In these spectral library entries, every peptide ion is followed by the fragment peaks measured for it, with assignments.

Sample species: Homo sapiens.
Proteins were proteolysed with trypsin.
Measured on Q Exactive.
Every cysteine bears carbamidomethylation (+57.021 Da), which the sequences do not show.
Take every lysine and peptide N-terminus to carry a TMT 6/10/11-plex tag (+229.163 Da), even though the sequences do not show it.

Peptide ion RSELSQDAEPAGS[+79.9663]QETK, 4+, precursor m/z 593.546
115.050	35	?
141.102	95	internal-PA-CO
144.077	170	?
169.097	71	internal-PA
176.160	22	?
181.061	22	?
188.160	24	?
198.087	29	?
208.108	29	?
226.119	31	internal-PAG
227.114	31	?
230.170	231	tag ion
236.103	24	?
248.181	25	?
255.109	66	?
287.679	27	?
295.140	39	?
301.676	41	b3^2+
307.177	22	?
310.103	24	?
312.167	63	?
376.276	386	y1
401.735	48	b5^2+
410.248	32	?
422.224	29	?
423.198	22	?
432.229	27	?
451.766	56	?
459.312	39	y2-H2O
465.764	95	b6^2+
474.277	36	?
475.344	55	?
477.323	439	y2
487.282	58	?
514.271	32	b7-H2O^2+
514.765	45	b7-NH3^2+
522.777	25	?
523.277	999	b7^2+
544.799	23	?
558.796	320	b8^2+
560.288	84	?
585.319	68	b3-NH3
588.355	87	y3-H2O
590.371	107	?
606.366	181	y3
609.319	161	?
614.312	40	b9-H2O^2+
623.317	525	b9^2+
645.377	23	?
671.843	90	b10^2+
673.370	42	?
698.405	62	b4-NH3
699.387	31	?
707.361	41	b11^2+
717.398	98	y4-NH3
785.435	31	b5-NH3
786.425	23	?
860.467	46	y6-H3PO4
931.507	30	y7-H3PO4
1028.524	24	b7-NH3
1045.547	110	b7
1116.584	33	b8
1217.632	45	a9
1245.627	59	b9
Posterior probability: 99%

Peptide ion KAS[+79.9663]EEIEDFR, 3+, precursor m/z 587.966
110.071	65	?
112.087	87	imm(R-NH3)
115.086	92	?
116.070	63	?
120.081	225	imm(F)
136.075	32	?
158.092	145	y1-NH3
167.081	40	?
175.119	370	y1
175.156	43	?
176.159	66	?
188.070	48	?
188.159	81	?
190.097	83	?
213.086	31	?
230.170	426	tag ion
245.124	31	?
247.196	31	?
248.180	51	?
280.220	95	?
294.217	41	b1^2+
305.160	130	y2-NH3
315.259	35	?
315.737	65	?
322.187	999	y2
329.736	41	b2^2+
343.252	49	?
345.197	46	?
364.246	55	b3-H3PO4^2+
375.234	130	?
376.275	115	?
414.769	46	?
428.767	74	b4-H3PO4^2+
429.301	44	?
433.296	121	?
460.224	33	?
472.296	32	?
479.291	84	?
488.296	36	?
489.359	31	?
493.288	148	b5-H3PO4^2+
502.294	62	?
532.364	39	?
535.833	51	?
541.318	37	?
591.309	92	?
614.353	36	b7-H3PO4^2+
644.823	62	?
671.865	123	b8-H3PO4^2+
676.386	42	?
679.341	30	y5
680.871	74	?
706.335	27	?
720.444	27	?
721.408	29	?
753.387	31	?
753.886	56	?
762.894	41	?
803.387	89	?
828.447	27	?
1184.599	40	?
1185.595	59	?
1203.608	35	?
1349.657	41	?
Posterior probability: 99%